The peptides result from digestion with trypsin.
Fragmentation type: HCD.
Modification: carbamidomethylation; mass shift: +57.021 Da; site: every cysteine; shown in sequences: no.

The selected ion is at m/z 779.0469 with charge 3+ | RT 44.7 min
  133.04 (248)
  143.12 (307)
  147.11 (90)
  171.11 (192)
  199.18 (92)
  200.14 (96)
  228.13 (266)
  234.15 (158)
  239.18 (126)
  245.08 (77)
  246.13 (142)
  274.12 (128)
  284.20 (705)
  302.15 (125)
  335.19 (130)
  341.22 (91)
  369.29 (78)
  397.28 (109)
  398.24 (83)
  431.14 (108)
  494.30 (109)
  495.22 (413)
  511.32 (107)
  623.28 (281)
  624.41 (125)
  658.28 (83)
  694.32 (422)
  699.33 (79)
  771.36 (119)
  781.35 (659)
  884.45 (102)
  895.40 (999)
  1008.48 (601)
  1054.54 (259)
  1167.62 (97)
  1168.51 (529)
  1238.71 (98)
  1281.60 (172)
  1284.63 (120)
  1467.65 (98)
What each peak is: 147.11 -> y1 +K; 234.15 -> y2 +S; 335.19 -> y3 +T; 495.22 -> y4 +C; 623.28 -> y5 +Q; 694.32 -> y6 +A; 781.35 -> y7 +S; 895.40 -> y8 +N; 1008.48 -> y9 +L; 1168.51 -> y10 +C; 1281.60 -> y11 +L; 1467.65 -> y13 +GE; 171.11 -> b2 +GI; 284.20 -> b3 +I; 397.28 -> b4 +I; 511.32 -> b5 +N; 624.41 -> b6 +L; 1054.54 -> b10; 494.30 -> b5-NH3; 143.12 -> a2; 369.29 -> a4; 200.14 -> int IN-CO; 228.13 -> int IN; 245.08 -> int DE; 246.13 -> int LC-CO; 274.12 -> int LC; 341.22 -> int IIN; 431.14 -> int DEGE; 133.04 -> Imm-C(cam)
Best candidate: GIIINLDEGELCLNSAQCTSK (99%)
Chemical formula: C96H163N27O36S2 | Calculated mass: 2334.1195 Da | Precursor error: -0.3 ppm | Intensity explained: 87% | Cleavages seen: 17 of 20 | Protein: Colipase (CLPS, A0JNQ7) | Precursor neutral mass: 2334.119 Da | Residues whose order the peaks leave open: G1-I2, D7-E8, G9-E10